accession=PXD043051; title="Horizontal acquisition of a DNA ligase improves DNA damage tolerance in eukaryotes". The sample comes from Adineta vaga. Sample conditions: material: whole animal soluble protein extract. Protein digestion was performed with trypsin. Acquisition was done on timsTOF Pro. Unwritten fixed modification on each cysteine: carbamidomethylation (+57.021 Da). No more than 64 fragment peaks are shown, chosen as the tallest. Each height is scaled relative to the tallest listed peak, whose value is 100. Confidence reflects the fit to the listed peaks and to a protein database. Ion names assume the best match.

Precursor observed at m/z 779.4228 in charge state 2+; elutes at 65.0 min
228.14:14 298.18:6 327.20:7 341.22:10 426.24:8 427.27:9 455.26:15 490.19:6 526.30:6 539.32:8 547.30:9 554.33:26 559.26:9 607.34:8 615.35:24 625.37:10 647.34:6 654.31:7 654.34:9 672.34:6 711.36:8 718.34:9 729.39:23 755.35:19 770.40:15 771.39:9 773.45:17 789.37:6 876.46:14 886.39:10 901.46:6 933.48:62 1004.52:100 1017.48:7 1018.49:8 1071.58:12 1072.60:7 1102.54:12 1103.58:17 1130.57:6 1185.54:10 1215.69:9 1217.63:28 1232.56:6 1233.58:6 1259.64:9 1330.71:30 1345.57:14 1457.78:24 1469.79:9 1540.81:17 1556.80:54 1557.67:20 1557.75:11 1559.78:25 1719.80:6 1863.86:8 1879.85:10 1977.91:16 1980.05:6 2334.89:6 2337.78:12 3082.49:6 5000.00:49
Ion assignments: 228.14 is b2; 327.20 is internal-LNV; 341.22 is b3; 427.27 is a4; 455.26 is b4; 554.33 is b5; 607.34 is b6-H2O; 615.35 is y5; 625.37 is b6; 729.39 is y6; 876.46 is y7; 933.48 is y8; 1004.52 is y9; 1103.58 is y10; 1217.63 is y11; 1330.71 is y12
Likeliest peptide: VQLNVAGFNPETIR - very strong
Cleavages seen: 8 of 13; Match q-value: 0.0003; Observed mass: 1556.831 Da; Stretches of unproven order: V1-Q2, P10-R14